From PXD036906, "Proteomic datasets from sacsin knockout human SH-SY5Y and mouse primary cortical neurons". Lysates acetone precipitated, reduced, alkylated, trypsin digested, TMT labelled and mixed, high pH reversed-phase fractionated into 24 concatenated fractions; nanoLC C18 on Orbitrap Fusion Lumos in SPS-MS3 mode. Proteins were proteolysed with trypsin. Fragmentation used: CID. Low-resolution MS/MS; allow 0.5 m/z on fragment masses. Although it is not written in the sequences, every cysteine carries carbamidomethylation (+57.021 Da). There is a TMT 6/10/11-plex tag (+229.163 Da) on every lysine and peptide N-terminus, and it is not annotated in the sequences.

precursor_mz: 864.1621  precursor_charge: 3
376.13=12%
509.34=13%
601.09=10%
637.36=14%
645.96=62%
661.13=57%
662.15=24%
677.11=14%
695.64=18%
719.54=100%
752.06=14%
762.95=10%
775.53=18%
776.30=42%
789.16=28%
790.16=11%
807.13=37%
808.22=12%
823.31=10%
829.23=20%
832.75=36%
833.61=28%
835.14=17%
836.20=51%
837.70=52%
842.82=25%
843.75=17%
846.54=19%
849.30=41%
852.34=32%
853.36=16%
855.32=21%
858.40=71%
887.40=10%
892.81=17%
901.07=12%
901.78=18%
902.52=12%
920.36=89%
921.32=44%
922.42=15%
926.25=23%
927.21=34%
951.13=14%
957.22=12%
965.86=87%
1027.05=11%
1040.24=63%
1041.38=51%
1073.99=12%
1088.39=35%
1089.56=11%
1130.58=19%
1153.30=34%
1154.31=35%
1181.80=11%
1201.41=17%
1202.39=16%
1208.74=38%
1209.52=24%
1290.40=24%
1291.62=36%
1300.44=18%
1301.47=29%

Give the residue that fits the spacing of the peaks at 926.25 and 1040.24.
Gap 113.99: asparagine (N), residue mass 114.04.

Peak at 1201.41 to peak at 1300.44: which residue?
Spacing 99.03 -> valine (V), residue mass 99.07.

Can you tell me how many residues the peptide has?
Residues: 20.

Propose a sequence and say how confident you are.
TLSYLLPAIVHINHQPFLER - 0.99

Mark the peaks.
{"y10++": 645.96, "y5": 661.13, "y5 13C": 662.15, "y11++": 695.64, "b11++": 719.54, "b12++": 776.30, "y6": 789.16, "y6 13C": 790.16, "b5": 807.13, "b5 13C": 808.22, "b13++": 832.75, "y14++": 836.20, "b14++": 901.78, "b6": 920.36, "b6 13C": 921.32, "y7": 926.25, "b15++": 965.86, "y8": 1040.24, "y8 13C": 1041.38, "y18++": 1073.99, "b8": 1088.39, "b8 13C": 1089.56, "y19++": 1130.58, "y9": 1153.30, "b9": 1201.41, "b9 13C": 1202.39, "b19++": 1208.74, "y10": 1290.40, "b10": 1300.44}

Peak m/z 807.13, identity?
Peak at m/z 807.13, assigned b5: the first 5 residues (TLSYL), charge 1+.